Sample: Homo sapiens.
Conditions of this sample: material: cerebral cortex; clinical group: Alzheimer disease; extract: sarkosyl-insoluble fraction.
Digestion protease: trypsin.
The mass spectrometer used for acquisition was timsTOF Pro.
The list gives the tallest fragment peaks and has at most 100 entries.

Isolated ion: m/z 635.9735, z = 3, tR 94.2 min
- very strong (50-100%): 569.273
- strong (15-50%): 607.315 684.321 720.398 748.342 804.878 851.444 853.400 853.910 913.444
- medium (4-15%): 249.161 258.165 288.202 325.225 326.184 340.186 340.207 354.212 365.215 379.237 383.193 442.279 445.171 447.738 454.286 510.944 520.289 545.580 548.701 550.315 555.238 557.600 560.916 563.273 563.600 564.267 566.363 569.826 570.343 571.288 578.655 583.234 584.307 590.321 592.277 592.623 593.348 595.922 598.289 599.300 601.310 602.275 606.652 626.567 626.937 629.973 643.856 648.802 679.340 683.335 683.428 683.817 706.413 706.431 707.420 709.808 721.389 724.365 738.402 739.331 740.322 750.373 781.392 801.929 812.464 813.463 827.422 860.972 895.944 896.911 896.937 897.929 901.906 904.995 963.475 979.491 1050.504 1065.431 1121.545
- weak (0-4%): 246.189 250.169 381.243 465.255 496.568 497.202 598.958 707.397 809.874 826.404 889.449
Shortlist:
1. LSPLEAC[Propionamide]AHSFFDELR: 99%
PTMs: propionamide on C7 | Molecular formula: C85H128N22O26S | Monoisotopic mass: 1904.9091 Da | Precursor mass error: -5.5 ppm | Share of listed intensity explained: 34% | Backbone bonds with an ion: 11 of 15 | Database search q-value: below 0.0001 | From protein: Glycogen synthase kinase-3 alpha (GSK3A, P49840) | Protein positions: 392-407 | Protein's organism: Homo sapiens | Order taken from the database: A6-C7, F12-E14, L15-R16
Fragment matches: y(14)+++ (569.273); y(12)++ (748.342); y(13)++ (804.878); y(14)++ (853.400); y(7) (913.444); y(5) (679.340); y(12)-H2O++ (739.331); PLE internal (340.186); y(11)++ (683.817); y(2) (288.202); precursor-H2O+++ (629.973); y(9) (1121.545); y(15)++ (896.911); y(8) (1050.504); b(14)++ (809.874); y(6) (826.404); SFFD internal (497.202)